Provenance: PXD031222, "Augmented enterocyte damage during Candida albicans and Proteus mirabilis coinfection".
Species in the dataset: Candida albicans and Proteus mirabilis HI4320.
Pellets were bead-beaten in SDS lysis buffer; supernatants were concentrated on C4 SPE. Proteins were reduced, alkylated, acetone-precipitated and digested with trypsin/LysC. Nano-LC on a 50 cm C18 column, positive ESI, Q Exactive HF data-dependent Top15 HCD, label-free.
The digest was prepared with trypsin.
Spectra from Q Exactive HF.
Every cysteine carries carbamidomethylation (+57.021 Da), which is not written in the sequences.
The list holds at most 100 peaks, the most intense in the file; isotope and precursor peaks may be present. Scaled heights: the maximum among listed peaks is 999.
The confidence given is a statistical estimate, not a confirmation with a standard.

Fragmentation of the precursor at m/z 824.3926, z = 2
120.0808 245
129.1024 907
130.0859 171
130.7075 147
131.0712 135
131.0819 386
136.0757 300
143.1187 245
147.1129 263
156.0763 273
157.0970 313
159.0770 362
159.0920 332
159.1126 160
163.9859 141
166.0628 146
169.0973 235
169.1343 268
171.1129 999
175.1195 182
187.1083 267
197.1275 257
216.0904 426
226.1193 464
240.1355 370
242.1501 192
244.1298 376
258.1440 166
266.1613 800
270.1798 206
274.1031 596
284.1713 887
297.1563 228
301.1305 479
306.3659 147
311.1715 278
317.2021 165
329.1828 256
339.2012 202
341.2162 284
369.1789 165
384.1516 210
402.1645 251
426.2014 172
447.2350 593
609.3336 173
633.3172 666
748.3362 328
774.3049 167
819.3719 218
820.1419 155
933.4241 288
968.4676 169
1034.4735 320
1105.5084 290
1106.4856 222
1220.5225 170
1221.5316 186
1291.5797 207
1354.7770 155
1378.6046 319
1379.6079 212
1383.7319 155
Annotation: b2 171.1129 | y1-H2O 129.1024 | y2 284.1713 | y2-H2O 266.1613 | y4 633.3172 | int. SAD 274.1031 | y3 447.2350 | int. GVS-H2O 226.1193 | int. GVS 244.1298 | int. VSA-H2O 240.1355 | imm. W 159.0920 | y5 748.3362 | y8 1034.4735 | y12 1378.6046 | imm. Y 136.0757 | y9 1105.5084 | y7 933.4241 | y1 147.1129 | int. DATN 402.1645 | a2 143.1187 | y6 819.3719 | y12 13C 1379.6079 | y11 1291.5797 | b3 270.1798 | b4-H2O 339.2012 | y10 13C 1221.5316 | y1-NH3 130.0859 | y10 1220.5225 | int. VSA 258.1440
Call: IGVSADATNADWYHK (99%)
Elemental formula: C73H106N20O24
Error: +1.1 ppm
Matched intensity: 59%
Bond coverage: 13 of 14
Protein: CDP-diacylglycerol--serine O-phosphatidyltransferase (pssA, B4EUX8)
Residues: 98-112
Observed mass: 1646.771 Da
Residues the ladder does not order: I1-G2